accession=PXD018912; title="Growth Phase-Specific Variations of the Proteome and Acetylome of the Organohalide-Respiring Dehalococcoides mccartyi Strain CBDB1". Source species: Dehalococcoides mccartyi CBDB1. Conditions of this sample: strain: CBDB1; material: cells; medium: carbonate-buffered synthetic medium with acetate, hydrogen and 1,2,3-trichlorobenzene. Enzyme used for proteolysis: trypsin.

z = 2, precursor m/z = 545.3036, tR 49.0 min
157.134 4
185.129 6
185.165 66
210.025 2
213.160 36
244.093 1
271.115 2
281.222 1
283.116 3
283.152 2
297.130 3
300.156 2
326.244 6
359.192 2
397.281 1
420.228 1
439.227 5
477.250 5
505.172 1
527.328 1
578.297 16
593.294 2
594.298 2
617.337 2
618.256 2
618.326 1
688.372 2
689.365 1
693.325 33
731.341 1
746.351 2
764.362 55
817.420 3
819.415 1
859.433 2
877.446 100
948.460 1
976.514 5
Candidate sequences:
- LVIADTGC(cam)LK (prob. 0.99)
Modified residues: carbamidomethylation on C8
Chemical formula: C47H84N12O15S
Monoisotopic mass: 1088.5900 Da
Precursor error: +2.4 ppm
Backbone bonds with an ion: 7 of 9
Measured neutral mass: 1088.593 Da
Stretches of unproven order: C8-K10
Marked peaks: y3 = 420.228, y4 = 477.250, y5 = 578.297, y6 = 693.325, y7 = 764.362, y8 = 877.446, y8^2 = 439.227, y9 = 976.514, b2 = 213.160, b3 = 326.244, b4 = 397.281, y7-18 = 746.351, y8-18 = 859.433, a2 = 185.165, IA-28 internal = 157.134, IA internal = 185.129, IAD internal = 300.156